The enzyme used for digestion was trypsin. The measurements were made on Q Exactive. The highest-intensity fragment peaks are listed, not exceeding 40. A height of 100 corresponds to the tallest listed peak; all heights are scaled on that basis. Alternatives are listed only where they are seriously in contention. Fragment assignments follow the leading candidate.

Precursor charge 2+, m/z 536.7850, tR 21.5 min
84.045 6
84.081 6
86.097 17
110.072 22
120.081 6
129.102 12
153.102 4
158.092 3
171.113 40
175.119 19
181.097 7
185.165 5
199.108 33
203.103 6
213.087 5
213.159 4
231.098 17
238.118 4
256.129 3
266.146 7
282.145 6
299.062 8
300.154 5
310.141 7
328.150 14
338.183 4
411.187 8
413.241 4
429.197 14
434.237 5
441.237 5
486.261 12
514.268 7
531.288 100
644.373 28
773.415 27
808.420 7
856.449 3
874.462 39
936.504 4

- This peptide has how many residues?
  The peptide is 10 residues long.

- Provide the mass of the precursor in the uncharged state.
  1071.555 Da, i.e. (m/z − 1.00728) × 2.

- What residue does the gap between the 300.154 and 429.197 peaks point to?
  Spacing 129.043 -> glutamate (E), residue mass 129.043.

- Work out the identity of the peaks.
  * 175.119 = y1 +R
* 434.237 = y4 +AST
* 531.288 = y5 +P
* 266.146 = y5^2
* 644.373 = y6 +L
* 773.415 = y7 +E
* 874.462 = y8 +T
* 486.261 = y9^2 +P
* 199.108 = b2 +TP
* 300.154 = b3 +T
* 429.197 = b4 +E
* 158.092 = y1-NH3
* 856.449 = y8-H2O
* 181.097 = b2-H2O
* 282.145 = b3-H2O
* 411.187 = b4-H2O
* 171.113 = a2
* 203.103 = TE-CO internal
* 213.087 = TE-H2O internal
* 231.098 = TE internal
* 238.118 = PAS-H2O internal
* 256.129 = PAS internal
* 310.141 = PTE-H2O internal
* 328.150 = PTE internal
* 441.237 = PTEL internal
* 84.045 = immonium E-H2O
* 86.097 = immonium L/I

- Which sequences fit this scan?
  TPTELPASTR
Assignment confidence: secure
Other contenders: none found

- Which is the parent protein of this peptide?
  Vegetative protein (MXAN_7355, Q1CVW0), residues 61 to 70.

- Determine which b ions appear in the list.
  b2, b3 and b4.

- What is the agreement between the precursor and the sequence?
  The theoretical value, m/z 536.7853, yields a relative error of -0.6 ppm.

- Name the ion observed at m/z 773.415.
  The m/z 773.415 peak is y7, meaning the last 7 residues (ELPASTR), charge 1+.